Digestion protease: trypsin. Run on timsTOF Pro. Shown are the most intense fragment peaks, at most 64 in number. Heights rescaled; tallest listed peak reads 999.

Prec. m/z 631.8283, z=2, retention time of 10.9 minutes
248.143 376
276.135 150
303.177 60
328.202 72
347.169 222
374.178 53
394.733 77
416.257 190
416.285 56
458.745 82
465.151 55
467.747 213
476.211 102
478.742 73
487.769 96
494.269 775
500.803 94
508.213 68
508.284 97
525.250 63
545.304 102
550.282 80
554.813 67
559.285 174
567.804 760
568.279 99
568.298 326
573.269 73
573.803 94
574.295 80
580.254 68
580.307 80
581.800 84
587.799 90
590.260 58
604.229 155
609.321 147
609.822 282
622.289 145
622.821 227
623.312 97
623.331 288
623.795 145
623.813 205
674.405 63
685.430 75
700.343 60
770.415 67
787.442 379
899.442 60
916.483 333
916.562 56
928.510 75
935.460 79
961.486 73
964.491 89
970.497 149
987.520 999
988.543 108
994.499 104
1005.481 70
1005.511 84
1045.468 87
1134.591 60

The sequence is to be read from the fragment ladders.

In neutral form, the 2+ precursor at m/z 631.8283 has a mass of 1261.642 Da.

Series: y; read from: C-terminus; start: water plus a proton (19.018):
y2 303.177: +284.159 = a mass that would fit Q + R
y3 416.257: +113.080 = L/I
y4 545.304: +129.047 = E
y6 787.442: +242.138 = a mass that would fit E + L/I, or K + N
y7 916.483: +129.041 = E
y8 987.520: +71.037 = A
y9 1134.591: +147.071 = F
Mass difference, last y ion to MH+: 128.06 = a mass that would fit Q, or A + G

b series (read from the N-terminus; start 1.007, a proton):
b2 276.135: +275.128 = a mass that would fit F + Q, or K + M(+15.99)
b3 347.169: +71.034 = A
b4 476.211: +129.042 = E
b5 590.260: +114.049 = N

Across the two ladders, b 590.260 to the complement of y 545.304: 128.09 = K

That gives [128.06]FAENKEL[284.159]; these steps do not settle the rest. Mass does not tell L from I, so L stands for either.

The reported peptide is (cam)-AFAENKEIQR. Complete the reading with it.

128.06: (cam)-A, 128.059 by calculation
284.159: QR, 284.160 by calculation
Peptide mass: 1261.641 Da (calculated).

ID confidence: 85%
Matched peaks: 248.143: a2 | 276.135: b2 | 303.177: y2 | 328.202: y5-H2O²⁺ | 347.169: b3 | 416.257: y3 | 458.745: y7²⁺ | 476.211: b4 | 494.269: y8²⁺ | 545.304: y4 | 559.285: y9-NH3²⁺ | 567.804: y9²⁺ | 590.260: b5 | 622.821: parent-H2O²⁺ | 623.312: parent-NH3²⁺ | 700.343: b6-H2O | 770.415: y6-NH3 | 787.442: y6 | 916.483: y7 | 970.497: y8-NH3 | 987.520: y8 | 1134.591: y9